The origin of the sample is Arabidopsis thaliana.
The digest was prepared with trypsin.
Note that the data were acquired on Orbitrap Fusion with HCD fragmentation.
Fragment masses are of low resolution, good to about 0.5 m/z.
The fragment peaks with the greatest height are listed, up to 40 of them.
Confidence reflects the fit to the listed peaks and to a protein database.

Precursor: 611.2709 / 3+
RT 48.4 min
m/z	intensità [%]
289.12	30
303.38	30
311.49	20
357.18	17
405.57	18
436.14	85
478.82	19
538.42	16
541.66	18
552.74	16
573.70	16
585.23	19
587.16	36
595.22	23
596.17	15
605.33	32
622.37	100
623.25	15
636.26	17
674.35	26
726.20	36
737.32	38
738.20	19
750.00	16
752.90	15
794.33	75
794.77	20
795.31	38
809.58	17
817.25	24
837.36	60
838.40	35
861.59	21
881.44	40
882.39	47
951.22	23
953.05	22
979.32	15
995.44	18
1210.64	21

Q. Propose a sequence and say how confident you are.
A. SLDRDSYNSGDWFNR (99%)

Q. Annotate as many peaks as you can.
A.
622.37 → y4
436.14 → y3
794.33 → y6
837.36 → b7
881.44 → y7
737.32 → y5
587.16 → b5
838.40 → b7+i
605.33 → precursor-H2O(3+)
289.12 → y2
674.35 → b6
951.22 → b8
1210.64 → b11
738.20 → y5+i
995.44 → y8
750.00 → y12-H2O(2+)